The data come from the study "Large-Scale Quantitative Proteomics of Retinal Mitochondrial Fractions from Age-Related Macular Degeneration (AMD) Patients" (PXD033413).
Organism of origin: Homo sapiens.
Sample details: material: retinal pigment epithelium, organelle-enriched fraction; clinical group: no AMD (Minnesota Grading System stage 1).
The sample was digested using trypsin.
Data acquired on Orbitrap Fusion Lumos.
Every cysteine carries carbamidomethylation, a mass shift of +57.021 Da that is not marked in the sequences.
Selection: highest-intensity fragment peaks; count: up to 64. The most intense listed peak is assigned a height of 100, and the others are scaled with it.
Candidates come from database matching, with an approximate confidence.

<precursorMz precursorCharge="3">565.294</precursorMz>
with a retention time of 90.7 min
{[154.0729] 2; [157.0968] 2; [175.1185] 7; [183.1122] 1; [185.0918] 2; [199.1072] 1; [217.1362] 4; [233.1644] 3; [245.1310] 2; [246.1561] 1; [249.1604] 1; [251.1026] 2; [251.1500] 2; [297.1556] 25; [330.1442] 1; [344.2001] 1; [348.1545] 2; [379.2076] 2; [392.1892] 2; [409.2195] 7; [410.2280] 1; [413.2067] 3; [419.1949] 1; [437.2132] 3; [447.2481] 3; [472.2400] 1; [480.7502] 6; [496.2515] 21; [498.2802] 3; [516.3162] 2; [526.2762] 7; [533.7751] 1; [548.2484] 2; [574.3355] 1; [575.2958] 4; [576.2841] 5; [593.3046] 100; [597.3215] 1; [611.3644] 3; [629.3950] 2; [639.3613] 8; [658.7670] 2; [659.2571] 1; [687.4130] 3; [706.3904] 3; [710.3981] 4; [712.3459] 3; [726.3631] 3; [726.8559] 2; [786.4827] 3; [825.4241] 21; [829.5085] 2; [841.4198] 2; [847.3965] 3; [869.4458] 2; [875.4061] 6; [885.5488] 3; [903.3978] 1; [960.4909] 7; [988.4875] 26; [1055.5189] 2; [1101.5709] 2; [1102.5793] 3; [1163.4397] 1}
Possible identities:
- LFQHIADYLPSYAR [very high]
Mods: none; Monoisotopic mass: 1692.8624 Da; Explained intensity: 78%; Bonds covered: 10 of 13; From protein: Long-chain fatty acid transport protein 2 (SLC27A2, O14975); Protein positions: 542-555; Species: Homo sapiens
Peak annotations: internal PS-CO 157.0968, y1 175.1185, internal PS 185.0918, a2 233.1644, y2 246.1561, internal SY 251.1026, internal HI 251.1500, y5++ 297.1556, internal PSY-H2O 330.1442, internal PSY 348.1545, internal QHI 379.2076, y3-NH3 392.1892, y3 409.2195, internal PSYA 419.1949, internal HIAD 437.2132, y4 496.2515, a4 498.2802, b4 526.2762, y5-H2O 575.2958, y5 593.3046, a5 611.3644, b5 639.3613, y6 706.3904, b6 710.3981, b7 825.4241, y7 869.4458, a8 960.4909, b8 988.4875, y9 1055.5189, b9 1101.5709, b9 isotope 1102.5793